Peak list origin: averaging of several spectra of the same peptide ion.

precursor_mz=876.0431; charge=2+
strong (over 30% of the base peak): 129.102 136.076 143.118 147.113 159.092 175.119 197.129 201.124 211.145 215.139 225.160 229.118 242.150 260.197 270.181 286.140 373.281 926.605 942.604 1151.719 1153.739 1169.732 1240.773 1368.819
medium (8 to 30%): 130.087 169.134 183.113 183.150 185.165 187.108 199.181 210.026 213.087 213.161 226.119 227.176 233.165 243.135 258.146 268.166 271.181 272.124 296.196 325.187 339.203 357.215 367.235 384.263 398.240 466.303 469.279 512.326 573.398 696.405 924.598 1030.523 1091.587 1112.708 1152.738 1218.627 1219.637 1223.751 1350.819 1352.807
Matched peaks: 147.113: y_1+ +K, 260.197: y_2+ +L, 373.281: y_3+ +L, 573.398: y_5+ +AL[+15.9949], 942.604: y_9+, 1112.708: y_11+ +GI, 1169.732: y_12+ +G, 1240.773: y_13+ +A, 1368.819: y_15+ +GA, 270.181: b_3+ +VAV, 696.405: b_9+, 129.102: y_1-H2O+, 130.087: y_1-NH3+, 143.118: a_2+, 242.150: int(LGA), 271.181: b_3+ isotope
Interpretation: VAVLGAAGGIGQALAL[+15.9949]LLK (secure, 99%)
Formula: C80H143N21O22 | Calculated mass: 1750.0717 Da | Explained intensity: 34% | Protein match: Malate dehydrogenase (mdh, P61889) | Residues the ladder does not order: V1-V3, G5-A6, G11-L14, A15-L16

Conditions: The sample was sourced from Escherichia coli. Fragmentation: HCD.